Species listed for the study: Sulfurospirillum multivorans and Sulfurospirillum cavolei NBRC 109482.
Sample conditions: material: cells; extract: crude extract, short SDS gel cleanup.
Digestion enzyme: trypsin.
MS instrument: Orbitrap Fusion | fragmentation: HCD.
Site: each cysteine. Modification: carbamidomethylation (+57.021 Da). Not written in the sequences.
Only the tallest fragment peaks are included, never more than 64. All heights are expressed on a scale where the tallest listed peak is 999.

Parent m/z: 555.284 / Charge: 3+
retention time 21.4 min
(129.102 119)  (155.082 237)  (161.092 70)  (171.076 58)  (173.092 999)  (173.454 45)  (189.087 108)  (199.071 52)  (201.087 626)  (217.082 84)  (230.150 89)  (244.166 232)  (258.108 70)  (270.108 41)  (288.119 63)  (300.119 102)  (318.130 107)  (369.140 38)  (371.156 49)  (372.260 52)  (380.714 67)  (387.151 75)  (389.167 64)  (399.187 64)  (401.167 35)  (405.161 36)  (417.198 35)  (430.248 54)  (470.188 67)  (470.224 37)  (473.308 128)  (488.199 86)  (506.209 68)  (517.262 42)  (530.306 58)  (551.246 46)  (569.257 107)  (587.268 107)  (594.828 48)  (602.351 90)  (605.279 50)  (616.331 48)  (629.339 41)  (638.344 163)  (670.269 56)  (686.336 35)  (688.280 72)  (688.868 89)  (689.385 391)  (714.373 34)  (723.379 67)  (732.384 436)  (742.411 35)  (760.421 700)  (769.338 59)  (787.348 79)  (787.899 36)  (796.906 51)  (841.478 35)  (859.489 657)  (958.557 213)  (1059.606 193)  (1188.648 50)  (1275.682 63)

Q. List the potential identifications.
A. AESTSETVVASETKPK
Match probability: 0.99

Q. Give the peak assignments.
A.
244.17: y2
372.26: y3
473.31: y4
602.35: y5
689.39: y6
760.42: y7
380.71: y7++
859.49: y8
430.25: y8++
958.56: y9
1059.61: y10
530.31: y10++
1188.65: y11
594.83: y11++
1275.68: y12
638.34: y12++
688.87: y13++
732.38: y14++
796.91: y15++
201.09: b2
288.12: b3
389.17: b4
129.10: y1-H2O
742.41: y7-H2O
841.48: y8-H2O
629.34: y12-H2O++
723.38: y14-H2O++
787.90: y15-H2O++
270.11: b3-H2O
371.16: b4-H2O
688.28: b7-H2O
787.35: b8-H2O
173.09: a2
161.09: internal ST-CO
171.08: internal ST-H2O
189.09: internal ST
199.07: internal ES-H2O
217.08: internal ES
230.15: internal TK
300.12: internal EST-H2O
318.13: internal EST
405.16: internal ESTS
417.20: internal SETV

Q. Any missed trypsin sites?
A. Missed cleavages: none.

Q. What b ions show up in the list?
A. b2, b3 and b4.

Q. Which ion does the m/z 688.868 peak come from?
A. m/z 688.868 is assigned as y13++, that is, the last 13 residues (TSETVVASETKPK), charge 2+.